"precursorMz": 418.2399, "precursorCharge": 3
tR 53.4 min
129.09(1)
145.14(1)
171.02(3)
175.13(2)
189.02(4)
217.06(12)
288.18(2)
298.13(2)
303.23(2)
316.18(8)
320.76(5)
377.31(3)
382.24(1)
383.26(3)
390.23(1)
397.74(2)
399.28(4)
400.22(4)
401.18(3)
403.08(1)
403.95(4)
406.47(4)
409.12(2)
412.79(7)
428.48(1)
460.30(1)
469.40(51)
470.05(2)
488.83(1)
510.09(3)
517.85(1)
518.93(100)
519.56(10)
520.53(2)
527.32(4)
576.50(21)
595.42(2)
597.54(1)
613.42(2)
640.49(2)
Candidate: TDVLALLQSHR
Posterior probability: 0.99
Alternative assignments: none
Modifications: none
Formula: C54H93N17O17
Monoisotopic mass: 1251.6935 Da
Precursor error: +3.5 ppm
Backbone bonds with an ion: 8 of 10
Observed mass: 1251.698 Da
Assigned peaks: 518.93 (y9²⁺) | 469.40 (y8²⁺) | 576.50 (y10²⁺) | 217.06 (b2) | 316.18 (b3) | 412.79 (y7²⁺) | 320.76 (y5²⁺) | 527.32 (y4) | 399.28 (y3) | 377.31 (y6²⁺) | 613.42 (b6)

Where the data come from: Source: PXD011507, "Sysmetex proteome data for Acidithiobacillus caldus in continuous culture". The sample was prepared from Acidithiobacillus caldus. Experimental condition: strain: DSM 8584; genome: GCF_000175575.2; setting: axenic continuous culture, 38 °C; medium: Mackintosh basal salt medium with 5 mM potassium tetrathionate, pH 2.0. The protease used was trypsin. Instrument: LTQ Orbitrap Elite, CID. Fragments were measured at unit resolution, so match them within 0.5 m/z.